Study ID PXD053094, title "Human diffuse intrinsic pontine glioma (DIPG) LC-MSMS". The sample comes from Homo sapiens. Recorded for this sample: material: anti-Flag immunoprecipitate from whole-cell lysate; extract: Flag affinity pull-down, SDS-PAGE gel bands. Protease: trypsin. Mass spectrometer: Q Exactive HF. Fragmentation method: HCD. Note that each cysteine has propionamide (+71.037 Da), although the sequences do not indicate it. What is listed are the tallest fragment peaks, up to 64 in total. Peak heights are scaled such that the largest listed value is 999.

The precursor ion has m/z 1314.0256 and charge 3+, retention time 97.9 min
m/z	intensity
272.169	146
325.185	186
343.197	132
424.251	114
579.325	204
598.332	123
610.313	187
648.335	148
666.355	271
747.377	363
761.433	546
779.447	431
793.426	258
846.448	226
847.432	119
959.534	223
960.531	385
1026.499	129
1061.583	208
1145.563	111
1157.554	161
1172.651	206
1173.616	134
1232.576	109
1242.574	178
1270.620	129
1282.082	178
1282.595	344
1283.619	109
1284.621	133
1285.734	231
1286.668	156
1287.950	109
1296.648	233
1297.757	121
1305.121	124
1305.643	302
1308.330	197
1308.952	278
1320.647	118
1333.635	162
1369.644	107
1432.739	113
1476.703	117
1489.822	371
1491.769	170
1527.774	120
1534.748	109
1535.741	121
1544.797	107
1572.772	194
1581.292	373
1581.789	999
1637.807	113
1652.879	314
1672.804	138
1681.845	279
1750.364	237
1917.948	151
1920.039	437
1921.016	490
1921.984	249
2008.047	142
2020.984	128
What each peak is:
610.313,y6
747.377,y7 +H
846.448,y8 +V
959.534,y9 +I
1172.651,y11 +NV
1285.734,y12 +L
1489.822,y14 +GF
1652.879,y15 +Y
1920.039,y18 +PGL
960.531,y18++
1581.292,y29++
343.197,b3 +LQT
579.325,b5 +VH
666.355,b6 +S
779.447,b7 +I
2020.984,b18
1572.772,y29-NH3++
325.185,b3-H2O
424.251,b4-H2O
648.335,b6-H2O
761.433,b7-H2O
1432.739,b26-H2O++
1308.330,precursor-NH3+++
1581.789,y29++ isotope
Peptide matches:
* LQTVHSIPLTINKEDDESPGLYGFLNVIVHSATGFK (probable)
Mods: none
Chemical formula: C179H279N45O55
Monoisotopic mass: 3939.0418 Da
Precursor mass error: +3.3 ppm
Matched intensity: 51%
Bond coverage: 13 of 35
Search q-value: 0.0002
Measured neutral mass: 3939.055 Da